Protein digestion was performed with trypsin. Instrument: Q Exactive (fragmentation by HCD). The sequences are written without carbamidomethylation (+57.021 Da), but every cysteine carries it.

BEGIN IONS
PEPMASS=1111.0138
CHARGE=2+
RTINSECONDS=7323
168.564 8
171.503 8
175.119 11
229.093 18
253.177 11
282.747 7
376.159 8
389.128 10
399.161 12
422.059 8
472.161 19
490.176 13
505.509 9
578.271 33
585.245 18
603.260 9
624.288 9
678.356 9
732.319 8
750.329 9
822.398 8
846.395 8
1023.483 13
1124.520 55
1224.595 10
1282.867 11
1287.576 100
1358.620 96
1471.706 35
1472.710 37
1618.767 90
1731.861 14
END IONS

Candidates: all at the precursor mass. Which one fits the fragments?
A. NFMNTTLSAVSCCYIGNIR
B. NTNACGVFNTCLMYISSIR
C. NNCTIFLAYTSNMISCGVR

C. Matched b and y ions: 2 for A, 1 for B and 15 for C.

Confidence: 99%
Interpreted peaks: y11 = 1287.576 | y12 = 1358.620 | y14 = 1618.767 | y10 = 1124.520 | y13+i = 1472.710 | y13 = 1471.706 | y5 = 578.271 | b4-18 = 472.161 | b2 = 229.093 | b5-18 = 585.245 | y15 = 1731.861 | y9 = 1023.483 | b4 = 490.176 | y1 = 175.119 | b3 = 389.128 | b6 = 750.329 | b5 = 603.260 | b7-17 = 846.395 | b6-18 = 732.319 | y7 = 822.398